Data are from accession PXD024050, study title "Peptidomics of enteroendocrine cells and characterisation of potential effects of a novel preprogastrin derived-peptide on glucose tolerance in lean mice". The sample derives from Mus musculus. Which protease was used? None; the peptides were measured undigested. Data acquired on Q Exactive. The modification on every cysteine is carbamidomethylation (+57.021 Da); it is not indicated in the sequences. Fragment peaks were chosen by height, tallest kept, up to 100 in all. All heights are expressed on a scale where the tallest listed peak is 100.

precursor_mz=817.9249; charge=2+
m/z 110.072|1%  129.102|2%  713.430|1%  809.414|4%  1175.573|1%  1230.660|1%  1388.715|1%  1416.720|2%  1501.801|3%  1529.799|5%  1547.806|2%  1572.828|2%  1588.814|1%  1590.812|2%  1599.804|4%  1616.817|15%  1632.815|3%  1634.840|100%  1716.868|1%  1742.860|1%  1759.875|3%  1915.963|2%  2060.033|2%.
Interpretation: QAGMTGYGRPRQIIS
Certainty: 0.90
Modifications: none
Elemental formula: C69H115N23O21S
Monoisotopic mass: 1633.8359 Da
Bond coverage: 4 of 14
Protein: Transgelin (Tagln, P37804)
Location: 187-201
Organism: Mus musculus
Observed mass: 1633.835 Da
Residues the ladder does not order: Q1-R9, P10-R11, Q12-I13
Fragment ions:
713.430  y6
1175.573  b11
1416.720  b13
1529.799  b14
1230.660  y11-NH3
1388.715  a13
1501.801  a14
809.414  prec-NH3++
1634.840  prec